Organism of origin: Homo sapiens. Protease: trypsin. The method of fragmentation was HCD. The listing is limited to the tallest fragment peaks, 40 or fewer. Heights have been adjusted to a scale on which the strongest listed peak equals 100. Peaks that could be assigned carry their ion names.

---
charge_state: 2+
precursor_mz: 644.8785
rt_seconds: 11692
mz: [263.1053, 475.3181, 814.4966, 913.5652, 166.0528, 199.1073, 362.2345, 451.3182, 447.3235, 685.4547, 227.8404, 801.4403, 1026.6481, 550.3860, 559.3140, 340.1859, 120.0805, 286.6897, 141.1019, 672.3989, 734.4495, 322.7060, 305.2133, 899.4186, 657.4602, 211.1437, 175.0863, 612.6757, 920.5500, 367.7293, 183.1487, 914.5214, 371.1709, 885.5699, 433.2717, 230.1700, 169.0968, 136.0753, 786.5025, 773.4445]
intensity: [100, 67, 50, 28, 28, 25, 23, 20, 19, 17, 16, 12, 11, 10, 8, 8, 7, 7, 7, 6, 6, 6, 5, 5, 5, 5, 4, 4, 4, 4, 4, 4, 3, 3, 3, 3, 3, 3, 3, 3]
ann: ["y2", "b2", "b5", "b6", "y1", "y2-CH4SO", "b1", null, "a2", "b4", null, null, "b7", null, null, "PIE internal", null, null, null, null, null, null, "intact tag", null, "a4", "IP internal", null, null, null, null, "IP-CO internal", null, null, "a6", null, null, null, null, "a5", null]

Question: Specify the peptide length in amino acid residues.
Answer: 9 residues long.

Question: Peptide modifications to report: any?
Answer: Yes, specifically a TMTpro tag on the N-terminus and oxidation on M9.

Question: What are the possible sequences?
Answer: [+304.2071]-GIPIEVIPM[+15.9949]
Confidence in the match: confident, 99%

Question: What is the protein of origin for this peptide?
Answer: Ribose-5-phosphate isomerase (RPIA, P49247), residues 212 to 220.